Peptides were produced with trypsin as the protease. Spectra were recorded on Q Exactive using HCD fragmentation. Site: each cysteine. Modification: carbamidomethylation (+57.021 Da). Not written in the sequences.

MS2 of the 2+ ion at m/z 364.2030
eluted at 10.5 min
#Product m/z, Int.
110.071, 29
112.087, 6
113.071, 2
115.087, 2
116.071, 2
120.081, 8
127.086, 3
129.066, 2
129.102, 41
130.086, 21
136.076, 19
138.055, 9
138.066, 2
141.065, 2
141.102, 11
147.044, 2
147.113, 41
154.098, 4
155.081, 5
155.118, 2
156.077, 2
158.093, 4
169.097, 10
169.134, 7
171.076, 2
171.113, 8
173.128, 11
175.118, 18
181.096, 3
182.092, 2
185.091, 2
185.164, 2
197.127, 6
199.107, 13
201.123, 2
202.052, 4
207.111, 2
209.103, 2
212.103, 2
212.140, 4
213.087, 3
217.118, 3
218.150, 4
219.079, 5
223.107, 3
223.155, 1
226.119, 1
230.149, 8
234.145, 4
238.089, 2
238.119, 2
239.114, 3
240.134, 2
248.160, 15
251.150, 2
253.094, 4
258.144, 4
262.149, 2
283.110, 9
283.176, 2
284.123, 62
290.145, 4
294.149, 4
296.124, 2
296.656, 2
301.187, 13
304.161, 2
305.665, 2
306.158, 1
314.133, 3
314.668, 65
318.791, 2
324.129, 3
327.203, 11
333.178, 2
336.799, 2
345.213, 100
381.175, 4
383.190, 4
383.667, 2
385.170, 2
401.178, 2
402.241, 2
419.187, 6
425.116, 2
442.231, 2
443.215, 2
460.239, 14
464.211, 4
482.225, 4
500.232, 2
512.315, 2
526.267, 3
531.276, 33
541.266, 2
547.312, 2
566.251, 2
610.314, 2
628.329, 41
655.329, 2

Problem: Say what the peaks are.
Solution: y1 at 147.113, y2 at 248.160, y3 at 345.213, y4 at 460.239, y5 at 531.276, y6 at 628.329, y6²⁺ at 314.668, b2 at 197.127, b4 at 383.190, y1-H2O at 129.102, y1-NH3 at 130.086, y2-H2O at 230.149, y3-H2O at 327.203, y4-H2O at 442.231, y4-NH3 at 443.215, y6-H2O at 610.314, y6-H2O²⁺ at 305.665, y6-NH3²⁺ at 306.158, a2 at 169.134, PA-CO internal at 141.102, PA internal at 169.097, PT-CO internal at 171.113, PT-H2O internal at 181.096, DP-CO internal at 185.091, PT internal at 199.107, DP internal at 213.087, PAD internal at 284.123, DPT-H2O internal at 296.124, DPT internal at 314.133, PADP internal at 381.175, ADPT internal at 385.170, PADPT internal at 482.225

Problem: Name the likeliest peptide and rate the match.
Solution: VPADPTK
Reliability: confident

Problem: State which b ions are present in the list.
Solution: b2 and b4.

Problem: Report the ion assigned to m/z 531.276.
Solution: m/z 531.276 represents y5, namely the last 5 residues (ADPTK), charge 1+.

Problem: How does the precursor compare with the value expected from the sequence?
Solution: Taking 364.2029 as the calculated m/z, the error equals +0.3 ppm.

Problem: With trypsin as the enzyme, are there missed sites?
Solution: No site was missed.